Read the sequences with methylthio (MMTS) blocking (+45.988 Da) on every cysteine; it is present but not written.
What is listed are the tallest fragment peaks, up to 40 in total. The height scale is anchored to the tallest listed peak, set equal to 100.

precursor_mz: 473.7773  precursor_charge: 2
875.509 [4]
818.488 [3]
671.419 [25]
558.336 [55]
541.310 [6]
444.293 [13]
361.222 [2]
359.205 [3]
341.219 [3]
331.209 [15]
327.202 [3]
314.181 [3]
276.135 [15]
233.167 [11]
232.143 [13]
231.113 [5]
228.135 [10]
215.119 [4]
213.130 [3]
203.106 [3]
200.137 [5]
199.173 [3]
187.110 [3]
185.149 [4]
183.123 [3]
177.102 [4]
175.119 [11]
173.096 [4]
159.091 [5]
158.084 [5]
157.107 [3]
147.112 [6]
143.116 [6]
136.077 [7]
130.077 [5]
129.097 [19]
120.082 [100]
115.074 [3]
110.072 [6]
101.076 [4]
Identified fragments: 120.082 -> immonium F; 157.107 -> y1-18; 175.119 -> y1; 200.137 -> int IN-28; 228.135 -> int IN; 232.143 -> y2; 276.135 -> b3; 314.181 -> y3-17; 327.202 -> int NLV; 331.209 -> y3; 341.219 -> int INL; 444.293 -> y4; 541.310 -> y5-17; 558.336 -> y5; 671.419 -> y6; 818.488 -> y7; 875.509 -> y8
Peptide call: AGFINLVGR
Confidence in the match: 0.99
Calculated mass: 945.5396 Da | Mass error: +0.5 ppm | Explained intensity: 71% | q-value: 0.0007 | Residues whose order the peaks leave open: none

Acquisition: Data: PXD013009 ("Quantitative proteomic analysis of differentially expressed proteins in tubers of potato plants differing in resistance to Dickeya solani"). Source organism: Solanum tuberosum. The study compares tuber proteomes of potato cultivars and diploid Solanum hybrid clones that are highly resistant or susceptible to the soft-rot bacterium Dickeya solani. Tubers were wounded and inoculated with bacteria, mock-inoculated with water, or left intact, and sampled 8 hours later for label-free proteomics. Sample conditions: material: tuber tissue. Digestion of the proteins employed trypsin. For these measurements the instrument was Q Exactive.